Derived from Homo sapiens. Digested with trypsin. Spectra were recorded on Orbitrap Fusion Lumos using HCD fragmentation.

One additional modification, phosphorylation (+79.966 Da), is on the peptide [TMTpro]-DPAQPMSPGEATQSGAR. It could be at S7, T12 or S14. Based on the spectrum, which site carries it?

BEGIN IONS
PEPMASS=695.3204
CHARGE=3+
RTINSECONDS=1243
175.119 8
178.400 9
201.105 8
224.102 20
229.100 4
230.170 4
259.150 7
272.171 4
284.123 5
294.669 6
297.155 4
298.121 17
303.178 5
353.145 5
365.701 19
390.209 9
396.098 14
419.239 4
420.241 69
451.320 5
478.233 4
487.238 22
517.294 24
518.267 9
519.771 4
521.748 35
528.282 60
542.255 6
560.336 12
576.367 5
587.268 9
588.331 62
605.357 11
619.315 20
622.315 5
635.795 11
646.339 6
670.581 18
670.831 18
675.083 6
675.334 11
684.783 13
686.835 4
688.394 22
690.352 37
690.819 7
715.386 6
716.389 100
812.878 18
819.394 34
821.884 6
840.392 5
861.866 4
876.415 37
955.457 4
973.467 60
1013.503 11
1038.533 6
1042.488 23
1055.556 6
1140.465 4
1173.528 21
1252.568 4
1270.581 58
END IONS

The site is S7, that is, [TMTpro]-DPAQPMS[Phospho]PGEATQSGAR. The modification must be on S7, not on T12, to fit y7 at 690.352, y9 at 876.415 and y10 at 973.467. Modification at S7 explains y7 at 690.352, y9 at 876.415 and y10 at 973.467; modification at S14 does not.

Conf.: very strong
Fragment assignments:
175.119: y1
303.178: y3
390.209: y4
518.267: y5
619.315: y6
690.352: y7
819.394: y8
876.415: y9
973.467: y10
487.238: y10^2+
1140.465: y11
684.783: y13^2+
420.241: b1
517.294: b2
588.331: b3
716.389: b4
955.457: y10-H2O
478.233: y10-H2O^2+
1042.488: y11-H3PO4
521.748: y11-H3PO4^2+
1173.528: y12-H3PO4
587.268: y12-H3PO4^2+
1270.581: y13-H3PO4
635.795: y13-H3PO4^2+
1013.503: b7-H3PO4
560.336: a3
688.394: a4
201.105: int(PM-CO)
229.100: int(PM)
284.123: int(PGE)
297.155: int(PAQ)
396.098: int(PMS[Phospho])